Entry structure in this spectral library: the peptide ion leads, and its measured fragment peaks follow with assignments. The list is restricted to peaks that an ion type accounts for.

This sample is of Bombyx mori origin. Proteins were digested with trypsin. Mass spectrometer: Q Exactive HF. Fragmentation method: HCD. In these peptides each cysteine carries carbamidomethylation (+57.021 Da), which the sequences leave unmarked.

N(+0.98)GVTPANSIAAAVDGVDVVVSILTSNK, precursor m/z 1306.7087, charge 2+
169.097[18%] "internal PA"
261.156[18%] "y2"
283.141[80%] "internal PAN"
348.189[33%] "y3"
370.173[49%] "internal PANS"
373.173[29%] "b4"
449.236[56%] "y4"
483.257[26%] "internal PANSI"
541.262[18%] "b6"
554.295[27%] "internal PANSIA"
562.321[72%] "y5"
675.405[27%] "y6"
742.337[23%] "b8"
762.438[100%] "y7"
837.412[30%] "b9-18"
855.422[33%] "b9"
861.506[63%] "y8"
926.459[33%] "b10"
960.575[48%] "y9"
997.493[38%] "b11"
1059.644[27%] "y10"
1068.534[37%] "b12"
1120.614[73%] "y23^2"
1167.603[35%] "b13"
1171.137[18%] "y24^2"
1174.671[55%] "y11"
1282.632[19%] "b14"
1297.695[22%] "precursor-18^2"
1298.192[40%] "precursor-17^2"
1330.761[71%] "y13"
1445.787[94%] "y14"
1544.856[72%] "y15"
1615.894[79%] "y16"
1686.931[60%] "y17"
1757.968[85%] "y18"
Reliability: confident, 98%